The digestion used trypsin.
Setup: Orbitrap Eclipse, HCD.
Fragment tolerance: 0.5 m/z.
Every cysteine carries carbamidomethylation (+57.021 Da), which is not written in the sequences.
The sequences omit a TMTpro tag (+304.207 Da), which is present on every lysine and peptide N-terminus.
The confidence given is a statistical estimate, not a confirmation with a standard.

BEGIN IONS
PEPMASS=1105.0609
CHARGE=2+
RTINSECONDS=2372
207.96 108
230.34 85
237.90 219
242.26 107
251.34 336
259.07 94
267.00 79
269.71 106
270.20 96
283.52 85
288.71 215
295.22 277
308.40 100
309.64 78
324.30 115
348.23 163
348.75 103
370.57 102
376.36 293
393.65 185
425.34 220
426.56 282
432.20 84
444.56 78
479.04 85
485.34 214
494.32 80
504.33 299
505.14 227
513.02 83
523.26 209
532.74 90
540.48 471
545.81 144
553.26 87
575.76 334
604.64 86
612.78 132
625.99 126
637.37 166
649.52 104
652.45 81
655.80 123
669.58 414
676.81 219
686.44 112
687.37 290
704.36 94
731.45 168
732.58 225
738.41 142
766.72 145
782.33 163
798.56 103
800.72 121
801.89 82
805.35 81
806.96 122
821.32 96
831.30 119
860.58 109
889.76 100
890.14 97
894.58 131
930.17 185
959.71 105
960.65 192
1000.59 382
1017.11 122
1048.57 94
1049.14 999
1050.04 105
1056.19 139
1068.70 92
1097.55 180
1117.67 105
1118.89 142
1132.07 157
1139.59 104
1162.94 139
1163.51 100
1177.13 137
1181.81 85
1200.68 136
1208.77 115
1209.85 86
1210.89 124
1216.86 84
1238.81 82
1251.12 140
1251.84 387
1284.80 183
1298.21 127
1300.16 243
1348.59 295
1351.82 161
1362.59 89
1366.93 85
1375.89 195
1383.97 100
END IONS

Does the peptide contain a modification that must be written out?
No, none to report.

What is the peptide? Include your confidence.
AQVQLDSDHLEEDIHR
Match confidence: 0.99

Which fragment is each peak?
y(2)-NH3 (295.22), a(1) (348.23), b(1) (376.36), y(3) (425.34), b(2) (504.33), y(4) (540.48), a(3) (575.76), y(10)^2 (625.99), y(5) (669.58), b(4) (731.45), y(6) (798.56), b(6) (959.71), y(8) (1048.57), y(9) (1163.51)

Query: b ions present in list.
b1, b2, b4 and b6.

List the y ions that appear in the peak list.
y3, y4, y5, y6, y8, y9 and y10.

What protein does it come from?
Neurofilament medium polypeptide (Nefm, P08553), residues 167 to 182.

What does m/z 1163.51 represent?
The peak at m/z 1163.51 is the ion y(9), which here means the last 9 residues (DHLEEDIHR), charge 1+.